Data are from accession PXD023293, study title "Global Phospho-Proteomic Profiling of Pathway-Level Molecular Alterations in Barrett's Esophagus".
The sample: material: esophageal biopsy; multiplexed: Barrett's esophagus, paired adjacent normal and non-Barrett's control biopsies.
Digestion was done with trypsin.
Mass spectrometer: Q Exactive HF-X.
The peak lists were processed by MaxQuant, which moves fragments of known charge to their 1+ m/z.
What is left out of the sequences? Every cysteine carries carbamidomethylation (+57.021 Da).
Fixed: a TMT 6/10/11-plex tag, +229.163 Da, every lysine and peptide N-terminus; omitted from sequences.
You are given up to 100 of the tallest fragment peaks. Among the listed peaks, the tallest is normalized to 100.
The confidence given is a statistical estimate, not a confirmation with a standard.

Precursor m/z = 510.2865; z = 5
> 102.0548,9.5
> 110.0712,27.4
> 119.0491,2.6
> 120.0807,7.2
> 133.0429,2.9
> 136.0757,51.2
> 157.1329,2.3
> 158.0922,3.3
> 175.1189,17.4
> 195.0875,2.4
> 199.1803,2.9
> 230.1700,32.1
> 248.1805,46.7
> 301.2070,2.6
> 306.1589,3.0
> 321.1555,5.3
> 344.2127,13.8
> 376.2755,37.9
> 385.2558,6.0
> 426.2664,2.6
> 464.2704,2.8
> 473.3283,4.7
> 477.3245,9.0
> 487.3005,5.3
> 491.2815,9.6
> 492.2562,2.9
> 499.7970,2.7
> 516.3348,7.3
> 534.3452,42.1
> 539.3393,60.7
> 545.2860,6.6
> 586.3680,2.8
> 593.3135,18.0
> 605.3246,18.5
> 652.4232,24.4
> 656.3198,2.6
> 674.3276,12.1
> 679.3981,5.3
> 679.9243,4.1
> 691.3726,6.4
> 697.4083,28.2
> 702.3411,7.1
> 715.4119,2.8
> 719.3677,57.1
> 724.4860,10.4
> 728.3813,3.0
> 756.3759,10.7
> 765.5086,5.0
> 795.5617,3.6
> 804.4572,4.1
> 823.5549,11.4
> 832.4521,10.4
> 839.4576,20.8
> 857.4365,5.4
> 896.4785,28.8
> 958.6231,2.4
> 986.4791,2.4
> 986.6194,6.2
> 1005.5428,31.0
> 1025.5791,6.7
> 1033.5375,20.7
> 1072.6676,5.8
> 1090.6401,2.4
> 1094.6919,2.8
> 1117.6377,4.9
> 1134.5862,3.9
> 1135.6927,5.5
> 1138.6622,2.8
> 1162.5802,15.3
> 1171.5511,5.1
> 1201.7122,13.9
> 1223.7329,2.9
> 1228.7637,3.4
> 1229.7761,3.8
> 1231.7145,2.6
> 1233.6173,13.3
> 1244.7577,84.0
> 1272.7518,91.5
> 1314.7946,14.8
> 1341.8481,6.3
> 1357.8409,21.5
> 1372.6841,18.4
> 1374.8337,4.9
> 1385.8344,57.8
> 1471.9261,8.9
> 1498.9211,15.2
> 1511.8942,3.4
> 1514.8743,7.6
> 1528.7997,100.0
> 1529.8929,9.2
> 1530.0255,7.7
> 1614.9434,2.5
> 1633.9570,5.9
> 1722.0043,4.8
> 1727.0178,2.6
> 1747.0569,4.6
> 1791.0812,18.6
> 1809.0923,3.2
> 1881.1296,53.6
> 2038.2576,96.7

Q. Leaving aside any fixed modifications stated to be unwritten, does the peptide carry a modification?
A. No, none.

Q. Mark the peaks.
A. 175.12 is y1 +R; 487.30 is y4 +QAL; 586.37 is y5 +V; 715.41 is y6 +E; 1072.67 is y7 +K; 1201.71 is y8 +E; 1314.79 is y9 +L; 1385.83 is y10 +A; 1514.87 is y11 +E; 839.46 is b6; 896.48 is b7 +G; 1033.54 is b8 +H; 1162.58 is b9 +E; 1233.62 is b10 +A; 158.09 is y1-NH3; 426.27 is b2-NH3; 1005.54 is a8; 1134.59 is a9; 102.05 is immonium E; 110.07 is immonium H; 230.17 is tag ion

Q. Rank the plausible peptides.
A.
- RGPPSDGHEALEKEVQALR	99%

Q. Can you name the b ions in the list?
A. b6, b7, b8, b9 and b10.

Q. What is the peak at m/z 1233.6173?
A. The peak at m/z 1233.6173 is assigned to b10, which represents the first 10 residues (RGPPSDGHEA), charge 1+.

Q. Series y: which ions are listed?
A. y1, y4, y5, y6, y7, y8, y9, y10 and y11.